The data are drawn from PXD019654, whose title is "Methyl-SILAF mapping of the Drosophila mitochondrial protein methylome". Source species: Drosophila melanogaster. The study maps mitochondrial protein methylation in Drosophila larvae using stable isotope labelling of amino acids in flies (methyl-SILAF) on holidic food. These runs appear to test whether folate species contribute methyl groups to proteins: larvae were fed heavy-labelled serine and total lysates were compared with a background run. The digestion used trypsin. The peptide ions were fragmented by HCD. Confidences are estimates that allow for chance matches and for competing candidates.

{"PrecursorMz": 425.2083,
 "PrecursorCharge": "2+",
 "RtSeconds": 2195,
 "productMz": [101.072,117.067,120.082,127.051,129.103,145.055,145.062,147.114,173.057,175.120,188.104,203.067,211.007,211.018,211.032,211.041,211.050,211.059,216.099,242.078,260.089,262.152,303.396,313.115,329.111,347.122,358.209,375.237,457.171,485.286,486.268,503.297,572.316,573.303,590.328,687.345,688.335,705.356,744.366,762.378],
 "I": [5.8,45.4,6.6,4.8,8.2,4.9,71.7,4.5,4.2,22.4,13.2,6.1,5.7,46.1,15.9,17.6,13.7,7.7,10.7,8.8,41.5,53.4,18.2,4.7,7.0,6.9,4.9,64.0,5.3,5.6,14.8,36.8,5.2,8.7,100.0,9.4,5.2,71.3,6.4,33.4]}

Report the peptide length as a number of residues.
A total of 8 residues.

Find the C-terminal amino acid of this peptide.
R (arginine).

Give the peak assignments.
Q immonium	101.072
a2	117.067
b2-H2O	127.051
b2	145.062
internal GD	173.057
y1	175.120
internal SQ-CO	188.104
internal DS	203.067
internal SQ	216.099
b3-H2O	242.078
b3	260.089
y2	262.152
b4-H2O	329.111
b4	347.122
y3-NH3	358.209
y3	375.237
b5-H2O	457.171
y4-H2O	485.286
y4-NH3	486.268
y4	503.297
y5-H2O	572.316
y5-NH3	573.303
y5	590.328
y6-H2O	687.345
y6-NH3	688.335
y6	705.356
y7-H2O	744.366
y7	762.378

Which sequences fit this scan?
1) SGDSQLSR: 99%

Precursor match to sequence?
Calculated m/z: 425.2067; error: +3.8 ppm.

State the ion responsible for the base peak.
That peak, m/z 590.328, is y5: the last 5 residues (SQLSR), charge 1+.